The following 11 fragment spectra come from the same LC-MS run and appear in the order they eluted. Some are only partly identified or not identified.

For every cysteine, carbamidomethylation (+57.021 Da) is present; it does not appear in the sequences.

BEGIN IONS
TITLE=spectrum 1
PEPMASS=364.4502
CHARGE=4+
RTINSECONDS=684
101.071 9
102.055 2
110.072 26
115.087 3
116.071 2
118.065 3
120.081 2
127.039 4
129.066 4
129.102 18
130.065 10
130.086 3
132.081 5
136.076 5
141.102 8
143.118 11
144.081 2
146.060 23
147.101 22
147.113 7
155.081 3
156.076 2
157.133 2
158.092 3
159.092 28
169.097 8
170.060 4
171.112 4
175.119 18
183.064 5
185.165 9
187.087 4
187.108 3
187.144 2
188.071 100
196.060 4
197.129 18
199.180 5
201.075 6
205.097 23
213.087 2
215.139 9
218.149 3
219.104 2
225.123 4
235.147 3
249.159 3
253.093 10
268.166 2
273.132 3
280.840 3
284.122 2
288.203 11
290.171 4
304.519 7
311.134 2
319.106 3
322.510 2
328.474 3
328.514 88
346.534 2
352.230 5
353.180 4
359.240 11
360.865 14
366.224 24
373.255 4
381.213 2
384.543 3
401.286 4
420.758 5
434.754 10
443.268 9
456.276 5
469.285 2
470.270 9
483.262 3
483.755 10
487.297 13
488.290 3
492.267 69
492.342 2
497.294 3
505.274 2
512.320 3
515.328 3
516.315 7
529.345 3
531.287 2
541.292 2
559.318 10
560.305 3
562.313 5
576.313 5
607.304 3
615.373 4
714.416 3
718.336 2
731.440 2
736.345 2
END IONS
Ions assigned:
y_1 205.097
b_4 3+ 175.119
b_6 731.440
b_6 2+ 366.224
b_7 2+ 434.754
b_7 3+ 290.171
b_8 2+ 492.267
b_8 3+ 328.514
b_9 3+ 360.865
b_10 2+ 576.313
b_10 3+ 384.543
y_1-H2O 187.087
b_6-NH3 714.416
b_8-H2O 2+ 483.262
b_8-NH3 2+ 483.755
internal PAV 268.166
internal DPA 284.122
immonium H 110.072
immonium W 159.092
Likeliest peptide: RRPIAHHDPAVW
Assignment confidence: firm
Theoretical neutral mass: 1453.7691 Da
Intensity explained: 39%
Precursor neutral mass: 1453.772 Da
Order not fixed by the main ion series: R1-I4, A5-H6

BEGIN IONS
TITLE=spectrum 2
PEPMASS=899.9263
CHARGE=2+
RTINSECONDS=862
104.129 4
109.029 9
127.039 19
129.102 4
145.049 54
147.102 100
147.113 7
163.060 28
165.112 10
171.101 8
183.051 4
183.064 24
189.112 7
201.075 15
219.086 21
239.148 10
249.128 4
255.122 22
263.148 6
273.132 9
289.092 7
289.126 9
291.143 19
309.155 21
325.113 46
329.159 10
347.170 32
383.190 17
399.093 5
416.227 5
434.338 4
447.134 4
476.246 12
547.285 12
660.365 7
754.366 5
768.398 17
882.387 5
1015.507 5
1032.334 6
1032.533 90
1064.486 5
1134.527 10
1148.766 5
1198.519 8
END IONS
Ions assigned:
y_1 147.113
b_4 476.246
b_8 1064.486
y_1-H2O 129.102
Likeliest peptide: KAEFYFDYNMRWK isolated at M+1
Assignment confidence: tentative
Precursor neutral mass: 1797.838 Da (M+1 peak)

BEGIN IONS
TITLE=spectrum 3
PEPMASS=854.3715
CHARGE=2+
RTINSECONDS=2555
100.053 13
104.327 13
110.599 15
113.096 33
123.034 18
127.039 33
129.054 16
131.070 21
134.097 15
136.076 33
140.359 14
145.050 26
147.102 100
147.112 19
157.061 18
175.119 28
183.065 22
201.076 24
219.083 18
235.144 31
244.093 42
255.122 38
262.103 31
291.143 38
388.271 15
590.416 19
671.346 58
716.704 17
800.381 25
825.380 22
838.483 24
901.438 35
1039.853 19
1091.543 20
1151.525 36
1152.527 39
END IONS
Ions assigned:
y_1 175.119
y_6 671.346
y_7 800.381
y_8 901.438
y_10 1151.525
b_3 262.103
b_2-H2O 157.061
b_3-H2O 244.093
immonium Y 136.076
y_10 iso1 1152.527
Likeliest peptide: SSSMYSYTEPNSPTR isolated at M+1
Assignment confidence: good
Theoretical neutral mass: 1705.7254 Da
Intensity explained: 35%
Precursor neutral mass: 1706.728 Da (M+1 peak)
Order not fixed by the main ion series: M4-Y5, S6-Y7, P10-T14

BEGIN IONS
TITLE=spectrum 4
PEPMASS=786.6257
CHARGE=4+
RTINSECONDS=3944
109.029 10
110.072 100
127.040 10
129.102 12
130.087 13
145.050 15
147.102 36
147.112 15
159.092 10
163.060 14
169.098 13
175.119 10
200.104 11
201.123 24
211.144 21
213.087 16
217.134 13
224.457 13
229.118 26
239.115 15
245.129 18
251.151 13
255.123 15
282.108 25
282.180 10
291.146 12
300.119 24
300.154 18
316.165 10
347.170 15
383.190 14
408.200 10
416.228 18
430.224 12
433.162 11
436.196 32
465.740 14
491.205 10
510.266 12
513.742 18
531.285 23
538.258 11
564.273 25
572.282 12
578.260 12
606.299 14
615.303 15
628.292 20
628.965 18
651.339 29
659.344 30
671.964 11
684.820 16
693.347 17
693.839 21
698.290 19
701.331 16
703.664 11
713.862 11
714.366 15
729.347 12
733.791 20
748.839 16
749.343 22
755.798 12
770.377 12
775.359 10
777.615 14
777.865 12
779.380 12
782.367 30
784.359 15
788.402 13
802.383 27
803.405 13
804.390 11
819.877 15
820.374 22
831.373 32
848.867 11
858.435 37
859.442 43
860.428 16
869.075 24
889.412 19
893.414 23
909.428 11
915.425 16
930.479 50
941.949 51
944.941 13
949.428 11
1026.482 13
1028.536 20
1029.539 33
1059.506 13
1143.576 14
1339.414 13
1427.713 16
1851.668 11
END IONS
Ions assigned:
y_1 175.119
y_6 564.273
y_7 701.331
y_8 802.383
y_9 889.412
y_10 1026.482
y_10 2+ 513.742
y_11 2+ 578.260
y_14 2+ 684.820
y_16 2+ 748.839
y_17 2+ 784.359
y_18 2+ 819.877
y_19 2+ 893.414
y_20 2+ 941.949
y_20 3+ 628.292
y_27 3+ 831.373
y_28 3+ 869.075
y_31 4+ 729.347
b_2 229.118
b_3 300.154
b_5 538.258
b_6 651.339
b_21 2+ 944.941
y_17-H2O 2+ 775.359
b_4-H2O 383.190
b_16-H2O 2+ 779.380
a_2 201.123
a_5 510.266
internal AAG 200.104
internal PFA 316.165
internal FAAG 347.170
immonium H 110.072
y_16 2+ iso1 749.343
y_18 2+ iso1 820.374
Likeliest peptide: DLATHLGAEAGSHPFAAGAGGVEHSTHSASSGR isolated at M+1
Assignment confidence: firm
Theoretical neutral mass: 3141.4612 Da
Intensity explained: 39%
Precursor neutral mass: 3142.474 Da (M+1 peak)
Order not fixed by the main ion series: D1-L2, T4-H5, G7-H13, G18-A19, S28-G32

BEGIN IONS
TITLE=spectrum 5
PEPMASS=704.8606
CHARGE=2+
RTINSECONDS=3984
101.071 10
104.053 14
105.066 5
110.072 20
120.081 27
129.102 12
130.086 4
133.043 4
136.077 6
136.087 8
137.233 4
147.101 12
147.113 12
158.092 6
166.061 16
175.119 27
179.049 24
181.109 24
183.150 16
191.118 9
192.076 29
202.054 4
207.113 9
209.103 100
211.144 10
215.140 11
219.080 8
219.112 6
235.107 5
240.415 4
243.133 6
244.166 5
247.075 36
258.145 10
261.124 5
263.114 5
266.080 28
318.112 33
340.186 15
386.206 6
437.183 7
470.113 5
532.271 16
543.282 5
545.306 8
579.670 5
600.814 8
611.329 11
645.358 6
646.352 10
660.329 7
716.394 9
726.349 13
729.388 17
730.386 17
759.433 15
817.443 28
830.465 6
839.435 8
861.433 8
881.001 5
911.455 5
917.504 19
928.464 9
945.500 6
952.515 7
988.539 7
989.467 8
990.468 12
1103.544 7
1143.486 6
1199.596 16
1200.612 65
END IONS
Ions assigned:
y_1 175.119
y_5 545.306
y_7 729.388
y_9 989.467
y_11 1199.596
b_2 209.103
y_1-NH3 158.092
y_12-NH3 2+ 660.329
a_2 181.109
internal PLE 340.186
immonium M 104.053
immonium H 110.072
y_7 iso1 730.386
y_9 iso1 990.468
Likeliest peptide: AHPLEMPSALADR isolated at M+1
Assignment confidence: fair
Precursor neutral mass: 1407.707 Da (M+1 peak)

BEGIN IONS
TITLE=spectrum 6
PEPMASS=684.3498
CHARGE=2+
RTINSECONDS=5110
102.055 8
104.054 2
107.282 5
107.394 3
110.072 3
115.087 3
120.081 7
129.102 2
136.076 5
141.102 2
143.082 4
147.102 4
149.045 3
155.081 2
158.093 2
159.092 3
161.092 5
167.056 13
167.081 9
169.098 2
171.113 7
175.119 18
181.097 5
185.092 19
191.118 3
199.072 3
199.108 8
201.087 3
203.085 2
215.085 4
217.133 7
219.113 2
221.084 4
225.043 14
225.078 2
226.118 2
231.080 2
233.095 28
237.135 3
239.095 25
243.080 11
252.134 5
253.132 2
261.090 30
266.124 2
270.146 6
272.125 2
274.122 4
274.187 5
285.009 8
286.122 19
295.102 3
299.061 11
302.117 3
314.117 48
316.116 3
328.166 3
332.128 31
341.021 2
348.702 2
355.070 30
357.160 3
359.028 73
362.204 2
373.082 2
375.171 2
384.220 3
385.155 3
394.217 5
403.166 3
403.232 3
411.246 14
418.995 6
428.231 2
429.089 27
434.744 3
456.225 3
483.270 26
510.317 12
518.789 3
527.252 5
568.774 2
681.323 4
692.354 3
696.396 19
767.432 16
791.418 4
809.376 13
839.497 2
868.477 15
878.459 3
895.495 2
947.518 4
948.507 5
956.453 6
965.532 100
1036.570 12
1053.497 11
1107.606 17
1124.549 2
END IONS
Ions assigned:
y_1 175.119
y_2 274.187
y_3 411.246
y_4 510.317
y_5 696.396
y_6 767.432
y_6 2+ 384.220
y_7 868.477
y_7 2+ 434.744
y_8 965.532
y_8 2+ 483.270
y_9 1036.570
y_9 2+ 518.789
y_10 1107.606
b_2 261.090
b_3 332.128
b_4 403.166
y_1-NH3 158.093
y_3-NH3 394.217
y_8-H2O 947.518
y_8-NH3 948.507
b_2-H2O 243.080
b_3-H2O 314.117
b_4-H2O 385.155
a_1 102.055
a_2 233.095
a_4 375.171
internal AA-CO 115.087
internal AP-CO 141.102
internal AA 143.082
internal AP 169.098
internal PT-CO 171.113
internal PT-H2O 181.097
internal PT 199.108
internal MA 203.085
internal VH 237.135
internal APT-H2O 252.134
internal APT 270.146
internal MAA 274.122
internal PTAW 456.225
internal PTAWVH 692.354
immonium M 104.054
immonium H 110.072
immonium W 159.092
Likeliest peptide: EMAAPTAWVHVR
Assignment confidence: firm
Theoretical neutral mass: 1366.6816 Da
Intensity explained: 55%
Precursor neutral mass: 1366.685 Da
Order not fixed by the main ion series: E1-M2

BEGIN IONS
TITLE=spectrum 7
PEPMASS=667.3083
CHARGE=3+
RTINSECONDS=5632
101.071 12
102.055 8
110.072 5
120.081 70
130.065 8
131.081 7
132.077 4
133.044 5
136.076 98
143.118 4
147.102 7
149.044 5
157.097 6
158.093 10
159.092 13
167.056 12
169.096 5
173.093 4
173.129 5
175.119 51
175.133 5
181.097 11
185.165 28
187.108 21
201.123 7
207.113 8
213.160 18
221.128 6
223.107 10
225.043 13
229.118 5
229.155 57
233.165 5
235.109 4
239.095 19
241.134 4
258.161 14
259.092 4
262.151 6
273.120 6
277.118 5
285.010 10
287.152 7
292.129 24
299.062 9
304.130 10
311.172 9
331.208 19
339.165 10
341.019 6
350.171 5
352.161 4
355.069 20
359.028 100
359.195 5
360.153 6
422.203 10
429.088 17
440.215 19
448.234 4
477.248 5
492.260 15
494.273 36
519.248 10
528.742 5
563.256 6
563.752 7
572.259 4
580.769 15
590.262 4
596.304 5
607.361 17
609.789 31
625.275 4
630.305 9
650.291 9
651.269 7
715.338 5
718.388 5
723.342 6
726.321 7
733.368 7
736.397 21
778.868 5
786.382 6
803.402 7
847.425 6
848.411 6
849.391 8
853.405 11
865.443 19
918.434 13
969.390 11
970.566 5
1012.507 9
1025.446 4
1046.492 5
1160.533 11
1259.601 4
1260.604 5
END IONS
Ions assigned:
y_1 175.119
y_3 331.208
y_4 494.273
y_5 607.361
y_6 736.397
y_7 865.443
y_8 1012.507
b_2 213.160
b_5 625.275
b_6 726.321
y_1-NH3 158.093
y_4-NH3 477.248
y_6-H2O 718.388
y_7-H2O 847.425
y_7-NH3 848.411
b_8-H2O 969.390
a_2 185.165
immonium E 102.055
immonium H 110.072
immonium F 120.081
immonium C(cam) 133.044
immonium Y 136.076
Likeliest peptide: VICHDTCTFEEIYGVR isolated at M+1
Assignment confidence: firm
Theoretical neutral mass: 1997.8975 Da
Intensity explained: 36%
Precursor neutral mass: 1998.903 Da (M+1 peak)
Order not fixed by the main ion series: V1-I2, C3-D5, C7-T8, G14-V15

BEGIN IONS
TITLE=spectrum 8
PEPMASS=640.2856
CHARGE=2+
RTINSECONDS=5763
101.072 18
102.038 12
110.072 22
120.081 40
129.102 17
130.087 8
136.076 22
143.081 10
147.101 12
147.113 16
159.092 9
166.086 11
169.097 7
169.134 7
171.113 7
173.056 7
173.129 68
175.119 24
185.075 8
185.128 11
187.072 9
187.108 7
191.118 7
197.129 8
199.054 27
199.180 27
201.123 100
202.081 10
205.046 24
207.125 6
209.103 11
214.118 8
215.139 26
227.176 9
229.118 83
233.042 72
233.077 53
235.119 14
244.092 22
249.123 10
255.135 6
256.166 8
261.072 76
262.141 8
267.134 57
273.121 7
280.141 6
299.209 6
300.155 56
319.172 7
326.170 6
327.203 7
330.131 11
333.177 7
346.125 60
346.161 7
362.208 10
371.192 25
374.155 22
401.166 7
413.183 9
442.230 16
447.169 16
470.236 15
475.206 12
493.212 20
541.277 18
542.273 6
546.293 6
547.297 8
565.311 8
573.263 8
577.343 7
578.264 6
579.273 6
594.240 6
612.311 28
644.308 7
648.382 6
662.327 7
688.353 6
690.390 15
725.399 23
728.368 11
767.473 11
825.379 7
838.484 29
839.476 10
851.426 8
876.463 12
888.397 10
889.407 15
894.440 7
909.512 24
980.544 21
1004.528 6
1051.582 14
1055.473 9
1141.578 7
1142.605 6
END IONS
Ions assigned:
y_1 175.119
y_3 319.172
y_5 565.311
y_6 728.368
y_7 888.397
b_2 173.056
b_3 244.092
y_5-H2O 547.297
immonium F 120.081
immonium Y 136.076
y_7 iso1 889.407
Likeliest peptide: GDAFCYFVGSR isolated at M+1
Assignment confidence: good
Theoretical neutral mass: 1277.5499 Da
Intensity explained: 10%
Precursor neutral mass: 1278.557 Da (M+1 peak)
Order not fixed by the main ion series: G1-D2, F7-V8, G9-S10

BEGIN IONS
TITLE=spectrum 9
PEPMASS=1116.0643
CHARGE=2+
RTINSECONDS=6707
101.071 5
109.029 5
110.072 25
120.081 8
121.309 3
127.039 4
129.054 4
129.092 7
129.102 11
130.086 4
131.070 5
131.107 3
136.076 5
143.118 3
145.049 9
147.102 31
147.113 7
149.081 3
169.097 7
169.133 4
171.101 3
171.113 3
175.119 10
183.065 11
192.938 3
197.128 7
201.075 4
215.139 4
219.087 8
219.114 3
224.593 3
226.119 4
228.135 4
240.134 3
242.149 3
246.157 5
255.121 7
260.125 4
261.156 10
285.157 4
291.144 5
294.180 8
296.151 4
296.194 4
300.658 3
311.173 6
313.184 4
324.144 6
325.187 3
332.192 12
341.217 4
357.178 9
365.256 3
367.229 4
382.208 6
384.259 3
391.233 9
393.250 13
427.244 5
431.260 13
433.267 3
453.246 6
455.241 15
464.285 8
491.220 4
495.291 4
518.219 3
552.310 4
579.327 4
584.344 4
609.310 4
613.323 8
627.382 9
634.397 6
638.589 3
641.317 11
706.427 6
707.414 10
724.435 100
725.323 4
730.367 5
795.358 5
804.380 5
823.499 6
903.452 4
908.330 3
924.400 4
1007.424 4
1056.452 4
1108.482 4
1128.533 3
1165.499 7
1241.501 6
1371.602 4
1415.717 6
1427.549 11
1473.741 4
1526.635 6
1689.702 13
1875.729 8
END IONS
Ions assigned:
y_1 147.113
y_2 261.156
y_3 332.192
y_4 431.260
y_6 627.382
y_7 724.435
y_8 823.499
y_14 1473.741
b_2 171.113
b_4 341.217
y_1-H2O 129.102
y_1-NH3 130.086
y_7-NH3 707.414
a_2 143.118
internal LGA 242.149
internal VAN 285.157
internal VPP 294.180
internal VPPV 393.250
internal PPVVA 464.285
immonium Q 101.071
immonium Y 136.076
Likeliest peptide: GLLGAGCQGYDVESVPPVVANK isolated at M+1
Assignment confidence: good
Theoretical neutral mass: 2229.1100 Da
Intensity explained: 34%
Precursor neutral mass: 2230.114 Da (M+1 peak)
Order not fixed by the main ion series: G1-L2, L3-G4, A5-Q8, G9-S14, P17-V18

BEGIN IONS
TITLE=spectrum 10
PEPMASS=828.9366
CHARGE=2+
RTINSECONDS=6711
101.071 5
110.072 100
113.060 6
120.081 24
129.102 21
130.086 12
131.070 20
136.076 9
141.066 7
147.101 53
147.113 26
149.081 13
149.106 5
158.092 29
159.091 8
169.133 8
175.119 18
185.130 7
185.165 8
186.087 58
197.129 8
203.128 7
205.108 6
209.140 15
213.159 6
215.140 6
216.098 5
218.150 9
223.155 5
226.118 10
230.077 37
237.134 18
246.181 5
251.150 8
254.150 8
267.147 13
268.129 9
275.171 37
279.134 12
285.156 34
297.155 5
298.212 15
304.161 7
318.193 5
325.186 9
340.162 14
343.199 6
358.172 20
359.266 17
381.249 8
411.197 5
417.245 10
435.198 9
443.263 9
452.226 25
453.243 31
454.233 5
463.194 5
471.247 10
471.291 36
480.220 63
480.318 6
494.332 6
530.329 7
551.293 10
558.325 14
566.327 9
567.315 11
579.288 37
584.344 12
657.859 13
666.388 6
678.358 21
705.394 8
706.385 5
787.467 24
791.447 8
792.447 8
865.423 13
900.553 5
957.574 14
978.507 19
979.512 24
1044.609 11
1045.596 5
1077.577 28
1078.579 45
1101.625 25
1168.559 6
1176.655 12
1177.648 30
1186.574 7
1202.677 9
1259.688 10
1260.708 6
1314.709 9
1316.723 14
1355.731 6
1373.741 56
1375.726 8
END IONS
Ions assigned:
y_1 147.113
y_2 218.150
y_3 275.171
y_5 471.291
y_6 558.325
y_7 705.394
y_8 865.423
y_9 978.507
y_10 1077.577
y_11 1176.655
b_2 230.077
b_4 480.220
b_5 579.288
b_6 678.358
b_7 791.447
y_1-H2O 129.102
y_1-NH3 130.086
b_4-NH3 463.194
a_4 452.226
a_5 551.293
internal PVG 254.150
internal PVGA 325.186
immonium H 110.072
immonium F 120.081
b_7 iso1 792.447
y_9 iso1 979.512
y_10 iso1 1078.579
y_11 iso1 1177.648
Likeliest peptide: DNLHVVLCFSPVGAK isolated at M+1
Assignment confidence: firm
Theoretical neutral mass: 1654.8501 Da
Intensity explained: 44%
Precursor neutral mass: 1655.859 Da (M+1 peak)
Order not fixed by the main ion series: D1-N2, L3-H4, P11-V12

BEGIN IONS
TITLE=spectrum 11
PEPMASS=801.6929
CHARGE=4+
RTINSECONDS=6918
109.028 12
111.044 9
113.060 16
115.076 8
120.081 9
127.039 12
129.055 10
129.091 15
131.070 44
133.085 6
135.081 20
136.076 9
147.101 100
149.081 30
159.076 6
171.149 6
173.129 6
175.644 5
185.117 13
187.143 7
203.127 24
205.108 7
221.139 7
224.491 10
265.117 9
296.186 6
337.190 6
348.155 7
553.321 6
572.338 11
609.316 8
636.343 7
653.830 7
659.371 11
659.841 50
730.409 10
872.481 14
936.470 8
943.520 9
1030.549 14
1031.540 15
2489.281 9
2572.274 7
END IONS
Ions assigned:
y_5 572.338
y_6 659.371
y_7 730.409
y_9 872.481
y_10 943.520
y_11 1030.549
b_2 265.117
b_3-H2O 348.155
immonium Y 136.076
Likeliest peptide: YTTVATLNAAASAAVVTIGPSIVSAAAASPTQVK isolated at M+2
Assignment confidence: tentative
Precursor neutral mass: 3202.742 Da (M+2 peak)

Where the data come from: Sample from Chlamydomonas reinhardtii. Sample details: strain: 21gr (CC-1690, mt+); genotype: wild type; material: cilia. Digested with trypsin. Fragment spectra were generated by HCD and measured on Q Exactive HF.